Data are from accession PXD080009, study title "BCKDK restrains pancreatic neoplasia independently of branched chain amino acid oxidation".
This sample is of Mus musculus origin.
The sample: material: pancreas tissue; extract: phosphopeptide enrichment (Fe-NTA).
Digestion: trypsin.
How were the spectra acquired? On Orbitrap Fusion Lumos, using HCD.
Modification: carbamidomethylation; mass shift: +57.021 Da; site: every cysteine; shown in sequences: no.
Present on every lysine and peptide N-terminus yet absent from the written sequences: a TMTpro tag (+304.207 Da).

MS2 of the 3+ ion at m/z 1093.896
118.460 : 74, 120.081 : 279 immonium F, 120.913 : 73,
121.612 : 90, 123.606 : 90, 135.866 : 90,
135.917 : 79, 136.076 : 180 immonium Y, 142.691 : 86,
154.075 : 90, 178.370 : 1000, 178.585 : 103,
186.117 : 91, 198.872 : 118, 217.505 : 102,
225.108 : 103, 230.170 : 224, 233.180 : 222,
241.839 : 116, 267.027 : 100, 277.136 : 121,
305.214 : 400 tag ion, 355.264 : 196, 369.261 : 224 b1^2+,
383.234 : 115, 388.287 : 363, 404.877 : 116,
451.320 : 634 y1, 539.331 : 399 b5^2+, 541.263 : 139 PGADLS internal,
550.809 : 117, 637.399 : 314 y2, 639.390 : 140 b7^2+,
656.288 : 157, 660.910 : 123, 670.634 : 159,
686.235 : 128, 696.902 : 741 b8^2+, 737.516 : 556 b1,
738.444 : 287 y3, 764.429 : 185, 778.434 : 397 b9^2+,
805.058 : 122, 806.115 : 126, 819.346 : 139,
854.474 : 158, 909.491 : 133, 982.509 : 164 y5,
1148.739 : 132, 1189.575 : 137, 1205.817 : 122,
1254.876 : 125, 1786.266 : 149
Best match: KPGADLSDYFNYGFNEDTWK, high
PTMs: only the fixed ones
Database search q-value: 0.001